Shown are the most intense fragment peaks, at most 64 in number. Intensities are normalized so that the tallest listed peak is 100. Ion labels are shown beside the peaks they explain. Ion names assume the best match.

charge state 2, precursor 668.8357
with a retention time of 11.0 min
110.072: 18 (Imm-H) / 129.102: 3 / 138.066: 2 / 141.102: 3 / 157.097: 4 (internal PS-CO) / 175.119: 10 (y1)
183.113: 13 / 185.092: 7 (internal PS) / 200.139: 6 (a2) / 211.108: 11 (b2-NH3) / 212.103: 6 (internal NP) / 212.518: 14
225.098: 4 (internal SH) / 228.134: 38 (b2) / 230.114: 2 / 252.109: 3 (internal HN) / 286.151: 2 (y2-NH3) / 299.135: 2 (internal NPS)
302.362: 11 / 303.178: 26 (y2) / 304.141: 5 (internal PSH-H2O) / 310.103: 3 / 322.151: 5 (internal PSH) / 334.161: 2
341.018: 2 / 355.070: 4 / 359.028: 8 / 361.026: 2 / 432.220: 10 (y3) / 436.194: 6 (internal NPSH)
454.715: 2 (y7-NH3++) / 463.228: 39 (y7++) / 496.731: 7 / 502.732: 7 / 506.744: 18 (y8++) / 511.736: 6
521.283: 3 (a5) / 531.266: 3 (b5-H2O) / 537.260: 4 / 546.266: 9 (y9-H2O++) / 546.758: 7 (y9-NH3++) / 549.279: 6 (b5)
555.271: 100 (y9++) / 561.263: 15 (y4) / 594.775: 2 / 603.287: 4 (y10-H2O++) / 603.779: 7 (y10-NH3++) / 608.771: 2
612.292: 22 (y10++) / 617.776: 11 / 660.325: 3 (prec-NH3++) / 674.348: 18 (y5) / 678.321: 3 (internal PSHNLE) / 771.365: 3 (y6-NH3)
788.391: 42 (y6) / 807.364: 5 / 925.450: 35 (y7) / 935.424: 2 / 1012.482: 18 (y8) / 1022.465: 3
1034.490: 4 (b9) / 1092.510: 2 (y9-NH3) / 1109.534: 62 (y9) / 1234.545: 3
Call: INPSHNLEEQR [0.99]
Molecular formula: C55H89N19O20
Calculated monoisotopic mass: 1335.6531 Da
Mass error: +2.8 ppm
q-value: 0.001
Precursor neutral mass: 1335.657 Da
Order not fixed by the main ion series: none

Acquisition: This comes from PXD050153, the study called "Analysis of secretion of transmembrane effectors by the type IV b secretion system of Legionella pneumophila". The specimen is from Legionella pneumophila. The protease used was trypsin. Spectra were recorded on Q Exactive using HCD fragmentation.